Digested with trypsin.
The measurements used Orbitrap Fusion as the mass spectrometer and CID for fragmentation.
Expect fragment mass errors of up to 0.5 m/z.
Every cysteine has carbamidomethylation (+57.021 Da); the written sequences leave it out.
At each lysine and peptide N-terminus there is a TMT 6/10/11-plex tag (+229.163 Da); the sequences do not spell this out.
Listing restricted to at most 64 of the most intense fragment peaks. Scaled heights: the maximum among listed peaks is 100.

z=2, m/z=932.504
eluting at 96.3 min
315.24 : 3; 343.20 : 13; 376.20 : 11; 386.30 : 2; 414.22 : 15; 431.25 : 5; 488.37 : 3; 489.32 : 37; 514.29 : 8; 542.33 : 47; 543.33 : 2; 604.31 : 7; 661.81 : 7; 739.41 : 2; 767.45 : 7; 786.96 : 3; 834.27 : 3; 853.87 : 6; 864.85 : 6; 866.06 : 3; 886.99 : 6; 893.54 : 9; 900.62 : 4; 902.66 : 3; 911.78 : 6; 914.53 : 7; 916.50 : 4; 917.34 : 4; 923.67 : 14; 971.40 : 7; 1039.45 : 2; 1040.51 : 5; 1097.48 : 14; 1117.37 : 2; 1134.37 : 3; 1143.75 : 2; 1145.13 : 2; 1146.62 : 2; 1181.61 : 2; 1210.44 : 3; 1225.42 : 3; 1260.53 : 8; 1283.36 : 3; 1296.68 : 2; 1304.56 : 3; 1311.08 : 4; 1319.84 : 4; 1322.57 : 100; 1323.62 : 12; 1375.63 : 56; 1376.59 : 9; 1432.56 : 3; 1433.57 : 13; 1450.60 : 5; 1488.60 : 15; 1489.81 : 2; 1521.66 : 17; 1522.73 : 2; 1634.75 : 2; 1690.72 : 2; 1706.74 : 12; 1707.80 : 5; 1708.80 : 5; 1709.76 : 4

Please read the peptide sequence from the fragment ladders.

For precursor m/z 932.504 and charge 2+: neutral mass 1862.993 Da.

For the y series, read from the C-terminus and start from water plus a proton (19.018):
y1 376.20: +357.18 = K(+229.16)
y2 489.32: +113.12 = L/I
y3 604.31: +114.99 = D
y5 893.54: +289.23 = possibly C(+57.02) + E
y6 1040.51: +146.97 = F
y7 1097.48: +56.97 = G
y9 1322.57: +225.09 = possibly P + Q
y10 1450.60: +128.03 = Q
y11 1521.66: +71.06 = A
What remains between the final y ion and the whole peptide (MH+)? 342.34 = L/I with the terminal +229.16

b ions: N-terminus first, starting mass one proton (1.007):
b1 343.20: +342.19 = L/I with the terminal +229.16
b2 414.22: +71.02 = A
b3 542.33: +128.11 = Q
b5 767.45: +225.12 = possibly P + Q
b7 971.40: +203.95 = possibly F + G, or G + M(+15.99)
b9 1260.53: +289.13 = possibly C(+57.02) + E
b10 1375.63: +115.10 = D
b11 1488.60: +112.97 = L/I
Beyond the last b ion, up to the whole peptide (MH+, less water): 357.39 = K(+229.16)

Together the steps give LAQ[gap 225.12]GF[gap 289.13]DLK, with each open stretch written as its mass. L stands for leucine or isoleucine, which have the same mass.

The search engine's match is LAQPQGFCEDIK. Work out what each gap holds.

225.12 Da is PQ, whose residues add up to 225.111.
289.13 Da is C[Carbamidomethyl]E, whose residues add up to 289.073.
Calculated mass 1862.997 Da; observed 1862.993 Da.

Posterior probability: 0.99
Labelled peaks:
a1+	315.24
b1+	343.20
y1+	376.20
a2+	386.30
b2+	414.22
y2+	489.32
a3+	514.29
b3+	542.33
b3+ M+1	543.33
y3+	604.31
y9++	661.81
a5+	739.41
b5+	767.45
y5+	893.54
parent-H2O++	923.67
b7+	971.40
y6+	1040.51
y7+	1097.48
b9+	1260.53
y9-H2O+	1304.56
y9+	1322.57
y9+ M+1	1323.62
b10+	1375.63
b10+ M+1	1376.59
y10-H2O+	1432.56
y10-NH3+	1433.57
y10+	1450.60
b11+	1488.60
y11+	1521.66
y11+ M+1	1522.73